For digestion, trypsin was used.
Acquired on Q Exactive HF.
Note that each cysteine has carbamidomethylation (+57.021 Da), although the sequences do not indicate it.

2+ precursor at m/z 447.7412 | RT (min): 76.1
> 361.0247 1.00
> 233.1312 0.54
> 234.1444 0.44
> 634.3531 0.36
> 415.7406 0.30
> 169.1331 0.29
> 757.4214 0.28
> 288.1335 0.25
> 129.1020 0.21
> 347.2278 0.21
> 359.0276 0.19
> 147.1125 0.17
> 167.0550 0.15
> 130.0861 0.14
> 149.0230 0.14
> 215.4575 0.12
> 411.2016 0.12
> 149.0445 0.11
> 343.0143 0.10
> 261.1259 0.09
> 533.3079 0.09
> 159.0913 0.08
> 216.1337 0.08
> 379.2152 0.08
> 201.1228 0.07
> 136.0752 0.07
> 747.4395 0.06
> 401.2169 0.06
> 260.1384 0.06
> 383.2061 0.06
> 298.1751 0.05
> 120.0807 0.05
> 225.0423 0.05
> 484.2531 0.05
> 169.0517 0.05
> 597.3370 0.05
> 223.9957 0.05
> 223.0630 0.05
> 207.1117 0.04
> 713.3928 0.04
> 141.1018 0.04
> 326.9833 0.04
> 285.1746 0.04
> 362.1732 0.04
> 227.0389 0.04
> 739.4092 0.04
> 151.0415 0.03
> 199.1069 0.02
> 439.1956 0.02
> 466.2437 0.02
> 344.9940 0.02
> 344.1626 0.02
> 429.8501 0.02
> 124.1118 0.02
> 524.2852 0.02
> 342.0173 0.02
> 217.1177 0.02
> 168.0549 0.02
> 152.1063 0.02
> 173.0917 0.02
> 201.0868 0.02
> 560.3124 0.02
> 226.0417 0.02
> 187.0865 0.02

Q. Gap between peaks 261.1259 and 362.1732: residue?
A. The residue matching the gap of 101.0473 is threonine (T), residue mass 101.0477.

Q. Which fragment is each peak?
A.
147.1125: y1
234.1444: y2
347.2278: y3
533.3079: y4
634.3531: y5
747.4395: y6
261.1259: b2
362.1732: b3
129.1020: y1-H2O
130.0861: y1-NH3
216.1337: y2-H2O
217.1177: y2-NH3
298.1751: b3-CH4SO
344.1626: b3-H2O
484.2531: b4-CH4SO
597.3370: b5-CH4SO
233.1312: a2
415.7406: p-CH4SO²⁺
383.2061: int(ITW-H2O)
401.2169: int(ITW)
159.0913: imm(W)

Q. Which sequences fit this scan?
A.
* M(ox)ITWISK (99%)

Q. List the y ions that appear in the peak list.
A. y1, y2, y3, y4, y5 and y6.